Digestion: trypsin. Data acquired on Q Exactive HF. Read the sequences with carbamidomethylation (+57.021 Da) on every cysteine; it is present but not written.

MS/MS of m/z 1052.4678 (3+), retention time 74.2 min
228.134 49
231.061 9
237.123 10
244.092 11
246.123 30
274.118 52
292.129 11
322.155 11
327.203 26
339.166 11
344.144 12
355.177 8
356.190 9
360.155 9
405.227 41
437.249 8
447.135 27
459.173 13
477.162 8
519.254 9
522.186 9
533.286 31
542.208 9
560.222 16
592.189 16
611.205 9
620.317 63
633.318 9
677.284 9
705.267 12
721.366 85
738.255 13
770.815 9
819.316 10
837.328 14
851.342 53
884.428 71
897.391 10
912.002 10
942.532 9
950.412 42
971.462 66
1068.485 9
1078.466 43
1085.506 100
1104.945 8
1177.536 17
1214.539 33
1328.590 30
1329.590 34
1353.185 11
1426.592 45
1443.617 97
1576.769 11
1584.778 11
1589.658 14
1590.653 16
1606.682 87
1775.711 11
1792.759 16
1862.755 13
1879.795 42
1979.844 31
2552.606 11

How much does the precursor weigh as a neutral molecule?
(m/z − 1.00728) × 3 = 3154.382 Da.

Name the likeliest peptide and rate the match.
1. IDDN(deam)TYQVQVVSWYDNENSYTSQMVR - 98%

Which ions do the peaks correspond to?
228.134 [int. QV] | 231.061 [int. DD] | 244.092 [int. NE] | 246.123 [int. SW-CO] | 274.118 [int. SW] | 292.129 [int. YQ] | 327.203 [int. VQV] | 344.144 [b3] | 356.190 [int. QVQ] | 405.227 [y3] | 447.135 [int. DDN(deam)T] | 459.173 [b4] | 519.254 [int. YQVQ] | 522.186 [int. YDNE] | 533.286 [y4] | 542.208 [b5-H2O] | 560.222 [b5] | 620.317 [y5] | 705.267 [b6-H2O] | 721.366 [y6] | 851.342 [b7] | 884.428 [y7] | 950.412 [b8] | 971.462 [y8] | 1068.485 [y9-NH3] | 1078.466 [b9] | 1085.506 [y9] | 1177.536 [b10] | 1214.539 [y10] | 1328.590 [y11] | 1329.590 [y11 13C] | 1426.592 [y12-NH3] | 1443.617 [y12] | 1589.658 [y13-NH3] | 1590.653 [y13-NH3 13C] | 1606.682 [y13] | 1792.759 [y14] | 1862.755 [y15-NH3] | 1879.795 [y15]

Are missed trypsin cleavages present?
No missed sites.